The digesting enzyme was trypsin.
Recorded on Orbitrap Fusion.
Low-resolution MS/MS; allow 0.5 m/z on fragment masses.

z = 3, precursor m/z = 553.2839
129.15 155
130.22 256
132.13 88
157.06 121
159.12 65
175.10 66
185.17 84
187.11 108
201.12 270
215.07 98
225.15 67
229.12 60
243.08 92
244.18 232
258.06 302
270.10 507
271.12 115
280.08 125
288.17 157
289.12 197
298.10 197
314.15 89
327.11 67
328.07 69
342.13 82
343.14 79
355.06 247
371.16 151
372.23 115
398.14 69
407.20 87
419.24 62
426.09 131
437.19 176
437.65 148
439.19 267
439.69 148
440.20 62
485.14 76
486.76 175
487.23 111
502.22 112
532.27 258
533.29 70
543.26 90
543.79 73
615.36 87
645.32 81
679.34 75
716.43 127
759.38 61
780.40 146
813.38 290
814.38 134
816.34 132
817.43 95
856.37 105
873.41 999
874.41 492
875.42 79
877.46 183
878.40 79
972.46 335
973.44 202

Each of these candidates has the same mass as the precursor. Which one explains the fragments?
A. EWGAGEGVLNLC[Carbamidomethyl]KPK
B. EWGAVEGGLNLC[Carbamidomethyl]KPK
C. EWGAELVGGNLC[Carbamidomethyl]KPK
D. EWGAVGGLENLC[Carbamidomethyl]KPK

C (EWGAELVGGNLC[Carbamidomethyl]KPK).

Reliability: 99%
Identified fragments: y1-H2O (129.15); immonium W (159.12); y2 (244.18); a2 (288.17); b2-H2O (298.10); b3-H2O or y3-NH3 (355.06); b4-H2O (426.09); y8 2+ (437.19); y9 2+ (486.76); y4 (532.27); y4 isotope (533.29); y10 2+ (543.26); y5 (645.32); y6 (759.38); y7 (816.34); y8 (873.41); y8 isotope (874.41); y9 (972.46); y9 isotope (973.44)